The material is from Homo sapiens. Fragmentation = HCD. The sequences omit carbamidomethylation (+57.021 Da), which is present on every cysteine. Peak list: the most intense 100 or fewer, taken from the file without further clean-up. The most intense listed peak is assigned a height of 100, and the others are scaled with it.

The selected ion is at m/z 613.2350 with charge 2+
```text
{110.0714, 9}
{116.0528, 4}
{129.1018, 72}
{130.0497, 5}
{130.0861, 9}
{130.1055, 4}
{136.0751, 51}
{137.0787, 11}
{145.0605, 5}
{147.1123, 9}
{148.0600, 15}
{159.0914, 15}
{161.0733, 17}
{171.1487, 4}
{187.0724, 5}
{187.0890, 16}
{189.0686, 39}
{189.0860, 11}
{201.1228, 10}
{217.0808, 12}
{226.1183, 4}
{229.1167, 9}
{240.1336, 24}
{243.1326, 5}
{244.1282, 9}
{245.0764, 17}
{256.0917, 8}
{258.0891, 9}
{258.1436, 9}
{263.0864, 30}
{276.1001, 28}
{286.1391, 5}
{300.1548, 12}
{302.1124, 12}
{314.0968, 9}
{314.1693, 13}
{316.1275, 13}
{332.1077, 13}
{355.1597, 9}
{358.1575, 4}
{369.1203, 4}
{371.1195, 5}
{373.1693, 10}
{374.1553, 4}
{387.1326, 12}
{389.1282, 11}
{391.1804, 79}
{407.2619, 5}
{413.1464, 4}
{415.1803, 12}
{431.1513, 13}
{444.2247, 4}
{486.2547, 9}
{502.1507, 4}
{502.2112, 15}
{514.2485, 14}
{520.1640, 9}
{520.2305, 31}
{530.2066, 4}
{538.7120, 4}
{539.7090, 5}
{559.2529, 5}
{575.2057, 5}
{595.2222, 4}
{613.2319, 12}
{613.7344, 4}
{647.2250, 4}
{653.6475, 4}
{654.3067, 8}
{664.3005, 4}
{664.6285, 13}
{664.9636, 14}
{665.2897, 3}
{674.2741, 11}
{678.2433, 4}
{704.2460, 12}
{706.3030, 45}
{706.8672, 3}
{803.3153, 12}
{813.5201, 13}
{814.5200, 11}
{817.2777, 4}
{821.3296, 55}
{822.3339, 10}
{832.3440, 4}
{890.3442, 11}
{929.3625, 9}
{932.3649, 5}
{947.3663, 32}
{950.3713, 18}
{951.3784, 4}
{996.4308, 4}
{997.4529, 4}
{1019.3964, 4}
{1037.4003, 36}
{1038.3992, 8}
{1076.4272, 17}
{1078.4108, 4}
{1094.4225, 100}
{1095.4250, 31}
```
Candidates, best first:
1. MGSEDWEKDE [firm]
Modifications: none
Precursor mass error: -4.1 ppm
Explained intensity: 60%
Cleavages seen: 8 of 9
Protein match: Interleukin-37 (IL37, Q9NZH6)
Organism: Homo sapiens
Observed mass: 1224.455 Da
Peak identities:
  130.0497 y1-18
  145.0605 int. GS
  148.0600 y1
  159.0914 imm. W
  161.0733 a2
  189.0686 b2
  189.0860 int. SE-28
  217.0808 int. SE
  240.1336 int. EK-18
  244.1282 int. KD
  245.0764 y2-18
  258.0891 b3-18
  258.1436 int. EK
  263.0864 y2
  276.1001 b3
  302.1124 int. DW
  314.0968 int. SED-18
  316.1275 int. WE
  332.1077 int. SED
  373.1693 y3-18
  374.1553 y3-17
  387.1326 b4-18
  389.1282 int. GSED
  391.1804 y3
  413.1464 int. EDW-18
  431.1513 int. EDW
  444.2247 int. WEK
  502.2112 y4-18
  520.1640 b5
  538.7120 y9-18^2
  539.7090 b9^2
  559.2529 int. DWEK
  613.2319 precursor^2
  613.7344 precursor^2 13C
  706.3030 y5
  803.3153 y6-18
  817.2777 b7-18
  821.3296 y6
  822.3339 y6 13C
  932.3649 y7-18
  950.3713 y7
  951.3784 y7 13C
  1019.3964 y8-18
  1037.4003 y8
  1038.3992 y8 13C
  1078.4108 b9
  1094.4225 y9
  1095.4250 y9 13C